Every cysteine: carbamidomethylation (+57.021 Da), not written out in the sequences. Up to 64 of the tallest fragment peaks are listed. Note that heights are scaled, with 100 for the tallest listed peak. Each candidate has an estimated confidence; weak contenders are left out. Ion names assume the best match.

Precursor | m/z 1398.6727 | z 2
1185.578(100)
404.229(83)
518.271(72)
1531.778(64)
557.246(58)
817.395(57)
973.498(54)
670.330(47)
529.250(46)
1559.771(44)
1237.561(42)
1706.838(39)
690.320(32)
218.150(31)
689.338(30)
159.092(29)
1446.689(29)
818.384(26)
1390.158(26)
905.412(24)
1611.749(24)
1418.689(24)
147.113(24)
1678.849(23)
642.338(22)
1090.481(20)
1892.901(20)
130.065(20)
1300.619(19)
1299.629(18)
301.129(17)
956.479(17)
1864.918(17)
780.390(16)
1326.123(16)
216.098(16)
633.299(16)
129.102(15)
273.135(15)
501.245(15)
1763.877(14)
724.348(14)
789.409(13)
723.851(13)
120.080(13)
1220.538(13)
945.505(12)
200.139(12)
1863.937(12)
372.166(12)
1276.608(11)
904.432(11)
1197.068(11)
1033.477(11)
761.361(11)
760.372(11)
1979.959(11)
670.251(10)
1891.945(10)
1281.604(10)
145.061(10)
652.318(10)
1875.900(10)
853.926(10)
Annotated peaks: 147.113 is y1 +K; 218.150 is y2 +A; 404.229 is y3 +W; 518.271 is y4 +N; 633.299 is y5 +N(+0.98); 690.320 is y6 +G; 761.361 is y7 +A; 818.384 is y8 +G; 905.412 is y9 +S; 1033.477 is y10 +Q; 1090.481 is y11 +G; 1237.561 is y12 +F; 1611.749 is y15 +NFI; 145.061 is b2 +SG; 216.098 is b3 +A; 557.246 is b6 +FGH; 670.330 is b7 +L; 817.395 is b8 +F; 973.498 is b9 +R; 1185.578 is b11 +PD; 1299.629 is b12 +N; 1446.689 is b13 +F; 723.851 is b13^2+; 1559.771 is b14 +I; 780.390 is b14^2+; 1706.838 is b15 +F; 853.926 is b15^2+; 1763.877 is b16 +G; 129.102 is y1-H2O; 200.139 is y2-H2O; 501.245 is y4-NH3; 1220.538 is y12-NH3; 652.318 is b7-H2O; 956.479 is b9-NH3; 1281.604 is b12-H2O; 529.250 is a6; 642.338 is a7; 945.505 is a9; 1418.689 is a13; 1531.778 is a14; 1678.849 is a15; 1390.158 is precursor-NH3^2+; 273.135 is internal-NW-CO; 301.129 is internal-NW; 372.166 is internal-NWA; 120.080 is immonium F; 159.092 is immonium W; 724.348 is b13^2+ isotope
Peptide: SGAFGHLFRPDNFIFGQSGAGN(+0.98)NWAK (confidence 90%); alternatively SGAFGHLFRPDNFIFGQSGAGNN(+0.98)WAK (confidence 5%)
The site of the modification is ambiguous.
Monoisotopic mass: 2795.3204 Da | Share of listed intensity explained: 85% | Protein's organism: Homo sapiens | Measured neutral mass: 2795.331 Da

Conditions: organism=Homo sapiens. Recorded for this sample: clinical group: histologically normal; time: fetal; material: brain; extract: basic reversed-phase peptide fractionation; method: basic reversed-phase fractionation, LTQ Orbitrap Elite; fraction: 15. Protein digestion was performed with trypsin. Fragmentation used: HCD.